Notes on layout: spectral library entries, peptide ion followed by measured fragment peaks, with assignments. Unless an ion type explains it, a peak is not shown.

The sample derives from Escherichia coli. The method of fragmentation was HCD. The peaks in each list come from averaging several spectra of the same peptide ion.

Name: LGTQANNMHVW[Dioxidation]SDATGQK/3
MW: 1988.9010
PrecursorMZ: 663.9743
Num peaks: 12
147.113 100 y1
171.113 70 b2
258.145 70 y2-NH3
272.160 50 b3
332.193 81 y3
504.277 89 y5
795.854 84 y14++
796.343 86 y14++ isotope
851.365 55 y15-NH3++
924.403 60 y8
1023.482 88 y9
1160.532 80 y10
Match probability: 0.99

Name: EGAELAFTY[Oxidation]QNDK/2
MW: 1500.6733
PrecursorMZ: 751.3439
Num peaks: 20
120.081 53 Imm-F
129.102 57 y1-H2O
147.112 42 y1
187.071 46 b2
201.087 92 internal AE
240.098 25 b3-H2O
243.109 29 internal QN
243.133 26 internal EL
258.106 35 b3
359.154 22 y3-NH3
369.140 100 b4-H2O
371.190 23 internal GAEL
387.151 30 b4
482.224 32 b5-H2O
504.235 22 y4
683.294 57 y5
784.344 39 y6
931.414 96 y7
1002.445 98 y8
1115.515 26 y9
Match probability: 0.99